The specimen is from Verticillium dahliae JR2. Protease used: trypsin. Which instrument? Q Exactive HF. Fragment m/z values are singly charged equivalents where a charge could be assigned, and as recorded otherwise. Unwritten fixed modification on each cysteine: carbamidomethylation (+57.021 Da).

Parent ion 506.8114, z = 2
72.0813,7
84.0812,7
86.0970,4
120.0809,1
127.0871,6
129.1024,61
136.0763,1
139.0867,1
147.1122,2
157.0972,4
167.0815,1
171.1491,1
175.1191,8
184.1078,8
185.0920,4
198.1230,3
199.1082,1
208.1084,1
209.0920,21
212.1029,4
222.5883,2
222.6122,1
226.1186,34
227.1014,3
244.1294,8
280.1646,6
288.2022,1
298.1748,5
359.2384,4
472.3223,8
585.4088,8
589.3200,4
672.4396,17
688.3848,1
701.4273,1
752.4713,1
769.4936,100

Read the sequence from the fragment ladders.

Precursor neutral mass is 1011.608 Da (m/z 506.8114, charge state 2+).

Series: y; read from: C-terminus; start: water plus a proton (19.018):
y1 175.1191: +156.1013 = R
y2 288.2022: +113.0831 = L/I
y3 359.2384: +71.0362 = A
y4 472.3223: +113.0839 = L/I
y5 585.4088: +113.0865 = L/I
y6 672.4396: +87.0308 = S
y7 769.4936: +97.0540 = P
What is left from the last y ion to MH+: 243.12 = a gap that may be D + K, or R + S (this step gives no order)

So far the sequence reads <243.12>PSLLALR, with masses in place of the unread parts. Any L could be I.

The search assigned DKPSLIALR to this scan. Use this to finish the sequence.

Gap 243.12 -> DK (243.122)
The whole peptide comes to 1011.608 Da, against 1011.608 measured.

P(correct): 0.99
Fragment matches:
- 769.4936: y7
- 226.1186: b2-H2O
- 672.4396: y6
- 472.3223: y4
- 244.1294: b2
- 585.4088: y5
- 175.1191: y1
- 84.0812: immonium K-NH3
- 280.1646: PSL-H2O internal
- 298.1748: PSL internal
- 86.0970: immonium L/I
- 185.0920: PS internal
- 359.2384: y3
- 157.0972: PS-CO internal
- 227.1014: b2-NH3
- 167.0815: PS-H2O internal
- 752.4713: y7-NH3
- 288.2022: y2